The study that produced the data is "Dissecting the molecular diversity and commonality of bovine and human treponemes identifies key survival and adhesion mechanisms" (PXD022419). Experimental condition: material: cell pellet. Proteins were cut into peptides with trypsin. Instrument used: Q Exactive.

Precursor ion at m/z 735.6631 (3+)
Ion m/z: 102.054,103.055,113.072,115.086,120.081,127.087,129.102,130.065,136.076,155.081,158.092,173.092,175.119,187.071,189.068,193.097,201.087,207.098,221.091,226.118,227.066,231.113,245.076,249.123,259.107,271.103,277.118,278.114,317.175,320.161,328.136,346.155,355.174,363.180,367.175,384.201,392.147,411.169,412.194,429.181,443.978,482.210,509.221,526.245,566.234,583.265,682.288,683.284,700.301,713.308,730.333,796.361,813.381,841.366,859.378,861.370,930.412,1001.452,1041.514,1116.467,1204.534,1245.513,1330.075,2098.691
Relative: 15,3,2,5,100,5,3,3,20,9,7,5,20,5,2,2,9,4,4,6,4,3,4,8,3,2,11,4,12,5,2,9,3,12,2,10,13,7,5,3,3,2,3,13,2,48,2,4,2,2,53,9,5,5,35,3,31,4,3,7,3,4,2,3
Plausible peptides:
1. GPAWSNSLFEDAAEFGYGMR (confidence 99%)
Modifications: none
Molecular formula: C99H137N25O31S
Theoretical neutral mass: 2203.9633 Da
Error: +1.9 ppm
Matched intensity: 88%
Cleavages seen: 15 of 19
Neutral mass: 2203.967 Da
Residues the ladder does not order: G1-P2, S5-S7, G18-M19
Ion assignments:
175.119 → y1 +R
363.180 → y3 +GM
526.245 → y4 +Y
583.265 → y5 +G
730.333 → y6 +F
859.378 → y7 +E
930.412 → y8 +A
1001.452 → y9 +A
1116.467 → y10 +D
1245.513 → y11 +E
155.081 → b2 +GP
226.118 → b3 +A
412.194 → b4 +W
700.301 → b7 +SNS
813.381 → b8 +L
1204.534 → b11 +FED
158.092 → y1-NH3
346.155 → y3-NH3
509.221 → y4-NH3
566.234 → y5-NH3
713.308 → y6-NH3
841.366 → y7-H2O
682.288 → b7-H2O
683.284 → b7-NH3
796.361 → b8-NH3
127.087 → a2
384.201 → a4
173.092 → AE-CO internal
187.071 → DA internal
189.068 → GM internal
193.097 → GY-CO internal
201.087 → AE internal
221.091 → GY internal
227.066 → ED-H2O internal
245.076 → ED internal
249.123 → FE-CO internal
259.107 → FE-H2O internal
277.118 → FE internal
278.114 → GYG internal
355.174 → PAW internal
392.147 → FED internal
102.054 → immonium E
120.081 → immonium F
136.076 → immonium Y